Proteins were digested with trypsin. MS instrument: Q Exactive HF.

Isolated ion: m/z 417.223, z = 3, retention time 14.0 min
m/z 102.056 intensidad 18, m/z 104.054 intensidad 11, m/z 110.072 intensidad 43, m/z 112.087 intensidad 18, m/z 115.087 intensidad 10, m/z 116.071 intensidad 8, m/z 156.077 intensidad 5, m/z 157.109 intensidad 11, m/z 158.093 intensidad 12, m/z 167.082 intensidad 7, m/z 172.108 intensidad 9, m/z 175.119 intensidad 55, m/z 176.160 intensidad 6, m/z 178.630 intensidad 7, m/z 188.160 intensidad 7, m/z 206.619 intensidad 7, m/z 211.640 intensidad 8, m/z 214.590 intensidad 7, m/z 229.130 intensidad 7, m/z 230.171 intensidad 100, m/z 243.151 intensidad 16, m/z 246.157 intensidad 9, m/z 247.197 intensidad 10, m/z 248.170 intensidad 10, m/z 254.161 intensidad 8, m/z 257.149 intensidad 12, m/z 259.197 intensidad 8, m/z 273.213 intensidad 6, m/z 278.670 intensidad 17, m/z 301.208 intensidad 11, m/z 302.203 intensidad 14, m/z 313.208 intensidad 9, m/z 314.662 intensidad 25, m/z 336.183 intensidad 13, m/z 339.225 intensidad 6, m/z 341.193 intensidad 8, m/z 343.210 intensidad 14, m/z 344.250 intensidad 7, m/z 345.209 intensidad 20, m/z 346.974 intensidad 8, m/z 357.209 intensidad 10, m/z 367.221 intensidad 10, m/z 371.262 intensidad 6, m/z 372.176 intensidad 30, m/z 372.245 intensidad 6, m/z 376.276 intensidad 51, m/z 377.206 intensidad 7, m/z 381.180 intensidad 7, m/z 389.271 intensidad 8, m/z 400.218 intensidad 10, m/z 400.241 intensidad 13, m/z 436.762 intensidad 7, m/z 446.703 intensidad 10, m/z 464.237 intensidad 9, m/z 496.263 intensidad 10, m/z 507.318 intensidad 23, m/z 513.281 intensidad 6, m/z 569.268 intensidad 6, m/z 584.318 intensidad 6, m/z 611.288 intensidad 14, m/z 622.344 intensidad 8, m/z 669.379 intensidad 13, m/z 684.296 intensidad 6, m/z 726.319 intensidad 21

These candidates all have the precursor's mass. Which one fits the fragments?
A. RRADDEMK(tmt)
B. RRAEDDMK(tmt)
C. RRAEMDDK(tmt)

Candidate B.

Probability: 95%
Labelled peaks:
- y1+, 376.276
- y2+, 507.318
- y2++, 254.161
- y3+, 622.344
- b2+, 313.208
- b2++, 157.109
- b4++, 257.149
- b5++, 314.662
- b6++, 372.176
- b3-NH3+, 367.221
- b4-NH3+, 496.263
- b5-NH3+, 611.288
- b6-NH3+, 726.319
- immonium E, 102.056
- immonium M, 104.054
- immonium R-NH3, 112.087
- tag ion, 230.171